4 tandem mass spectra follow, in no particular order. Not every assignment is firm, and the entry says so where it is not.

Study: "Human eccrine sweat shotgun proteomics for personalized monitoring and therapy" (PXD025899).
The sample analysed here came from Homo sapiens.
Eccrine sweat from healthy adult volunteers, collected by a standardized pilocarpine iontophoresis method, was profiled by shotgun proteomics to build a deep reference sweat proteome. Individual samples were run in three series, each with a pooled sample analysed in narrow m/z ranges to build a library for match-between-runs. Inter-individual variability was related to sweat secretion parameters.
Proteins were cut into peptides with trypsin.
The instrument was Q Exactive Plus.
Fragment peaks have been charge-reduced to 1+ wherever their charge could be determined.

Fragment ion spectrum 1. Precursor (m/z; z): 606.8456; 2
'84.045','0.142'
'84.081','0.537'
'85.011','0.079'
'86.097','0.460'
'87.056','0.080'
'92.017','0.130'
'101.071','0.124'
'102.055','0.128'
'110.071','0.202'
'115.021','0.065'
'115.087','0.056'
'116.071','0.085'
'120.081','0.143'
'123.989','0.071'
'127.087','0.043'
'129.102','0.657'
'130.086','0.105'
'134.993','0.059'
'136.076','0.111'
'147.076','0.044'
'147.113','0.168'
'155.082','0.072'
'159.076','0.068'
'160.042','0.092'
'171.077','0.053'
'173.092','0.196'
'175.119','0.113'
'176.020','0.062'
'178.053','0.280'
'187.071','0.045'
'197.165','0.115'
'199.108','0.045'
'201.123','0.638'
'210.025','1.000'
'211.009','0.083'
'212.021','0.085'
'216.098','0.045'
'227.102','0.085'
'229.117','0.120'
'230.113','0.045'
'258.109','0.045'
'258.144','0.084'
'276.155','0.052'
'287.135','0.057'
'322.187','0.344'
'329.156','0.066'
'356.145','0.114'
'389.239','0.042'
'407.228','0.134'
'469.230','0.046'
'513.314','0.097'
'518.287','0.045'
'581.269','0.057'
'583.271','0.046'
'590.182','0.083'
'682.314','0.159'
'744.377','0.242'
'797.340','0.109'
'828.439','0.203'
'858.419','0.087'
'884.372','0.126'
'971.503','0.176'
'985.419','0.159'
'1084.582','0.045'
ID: KILNPEEIEK
Confidence in the match: firm, 99%
Neutral mass: 1211.677 Da
Termini: one end was not made by the enzyme
Residues the ladder does not order: P5-E6
Assignments:
84.05,imm. E-H2O
84.08,imm. K-NH3
86.10,imm. L/I
87.06,imm. N
102.06,imm. E
129.10,y1-H2O
130.09,y1-NH3
147.11,y1
258.14,y2-H2O
276.16,y2
389.24,y3
518.29,y4
744.38,y6
858.42,y7
971.50,y8
1084.58,y9

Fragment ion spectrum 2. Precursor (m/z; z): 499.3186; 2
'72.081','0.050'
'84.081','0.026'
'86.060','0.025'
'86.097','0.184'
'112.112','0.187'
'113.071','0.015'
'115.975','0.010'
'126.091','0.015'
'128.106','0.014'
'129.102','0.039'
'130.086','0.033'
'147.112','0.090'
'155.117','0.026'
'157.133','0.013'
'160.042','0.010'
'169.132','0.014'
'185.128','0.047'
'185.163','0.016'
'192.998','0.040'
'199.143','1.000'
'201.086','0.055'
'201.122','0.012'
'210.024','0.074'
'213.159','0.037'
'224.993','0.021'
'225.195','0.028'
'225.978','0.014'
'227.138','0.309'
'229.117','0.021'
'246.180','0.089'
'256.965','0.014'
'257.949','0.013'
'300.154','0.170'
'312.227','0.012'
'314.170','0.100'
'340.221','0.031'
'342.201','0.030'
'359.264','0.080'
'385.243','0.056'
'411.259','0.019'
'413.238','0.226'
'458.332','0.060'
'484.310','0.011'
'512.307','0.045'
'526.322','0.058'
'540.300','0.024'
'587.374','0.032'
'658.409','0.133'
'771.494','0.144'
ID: [Delta:H(2)C(2)]-SLIAEVLVK
Confidence in the match: fair, 80%
Neutral mass: 996.623 Da
Assignments:
72.08,imm. V
84.08,imm. K-NH3
86.06,a1
86.10,imm. L/I
129.10,y1-H2O
130.09,y1-NH3
147.11,y1
157.13,IA-CO internal
185.13,IA internal
185.16,VL-CO internal
199.14,a2
201.09,AE internal
201.12,EV-CO internal
213.16,VL internal
227.14,b2
229.12,EV internal
246.18,y2
300.15,AEV internal
312.23,a3
314.17,IAE internal
340.22,b3
342.20,EVL internal
359.26,y3
411.26,b4
413.24,IAEV internal
458.33,y4
512.31,a5
540.30,b5
587.37,y5
658.41,y6
771.49,y7

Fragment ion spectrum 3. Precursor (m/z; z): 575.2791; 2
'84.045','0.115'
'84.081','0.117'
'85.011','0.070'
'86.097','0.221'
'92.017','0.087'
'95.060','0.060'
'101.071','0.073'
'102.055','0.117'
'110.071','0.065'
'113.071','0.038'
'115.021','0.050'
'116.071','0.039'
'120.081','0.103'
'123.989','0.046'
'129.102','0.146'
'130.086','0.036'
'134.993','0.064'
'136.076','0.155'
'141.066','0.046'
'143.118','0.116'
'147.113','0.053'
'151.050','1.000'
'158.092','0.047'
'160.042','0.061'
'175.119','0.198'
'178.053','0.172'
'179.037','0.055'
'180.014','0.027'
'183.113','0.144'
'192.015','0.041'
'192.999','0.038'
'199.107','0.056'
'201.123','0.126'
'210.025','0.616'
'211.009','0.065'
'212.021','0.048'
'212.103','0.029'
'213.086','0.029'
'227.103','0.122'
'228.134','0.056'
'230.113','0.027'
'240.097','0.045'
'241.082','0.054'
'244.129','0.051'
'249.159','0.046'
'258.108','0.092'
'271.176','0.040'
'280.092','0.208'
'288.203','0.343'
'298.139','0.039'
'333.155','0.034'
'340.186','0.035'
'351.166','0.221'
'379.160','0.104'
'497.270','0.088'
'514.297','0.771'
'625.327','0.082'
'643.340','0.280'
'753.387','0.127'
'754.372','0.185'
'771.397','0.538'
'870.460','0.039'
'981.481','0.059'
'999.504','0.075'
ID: no confident match
Neutral mass: 1148.544 Da

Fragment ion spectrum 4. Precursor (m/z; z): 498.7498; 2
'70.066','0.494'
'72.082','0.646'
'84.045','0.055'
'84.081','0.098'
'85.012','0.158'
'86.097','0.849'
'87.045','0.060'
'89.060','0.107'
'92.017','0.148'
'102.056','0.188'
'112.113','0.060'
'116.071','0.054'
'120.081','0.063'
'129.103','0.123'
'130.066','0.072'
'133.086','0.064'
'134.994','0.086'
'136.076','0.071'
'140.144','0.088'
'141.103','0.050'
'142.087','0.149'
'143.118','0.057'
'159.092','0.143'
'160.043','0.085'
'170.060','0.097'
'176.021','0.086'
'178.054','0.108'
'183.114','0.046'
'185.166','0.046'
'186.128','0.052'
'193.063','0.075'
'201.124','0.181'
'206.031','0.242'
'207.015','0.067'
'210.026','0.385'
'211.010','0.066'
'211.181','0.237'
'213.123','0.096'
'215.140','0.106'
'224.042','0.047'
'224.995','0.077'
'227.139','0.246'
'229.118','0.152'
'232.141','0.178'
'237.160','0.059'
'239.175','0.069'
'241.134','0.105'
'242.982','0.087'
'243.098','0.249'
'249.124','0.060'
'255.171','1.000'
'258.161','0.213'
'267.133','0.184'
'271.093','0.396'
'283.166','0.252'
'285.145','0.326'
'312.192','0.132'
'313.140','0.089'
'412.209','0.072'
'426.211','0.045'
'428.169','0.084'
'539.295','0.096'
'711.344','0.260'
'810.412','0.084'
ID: WVGDLPN[Ammonia-loss]GR
Confidence in the match: tentative, 60%
Neutral mass: 995.485 Da
Assignments:
70.07,imm. P
72.08,imm. V
86.10,imm. L/I
159.09,imm. W
232.14,y2
258.16,a2
426.21,y4
539.30,y5
711.34,y7
810.41,y8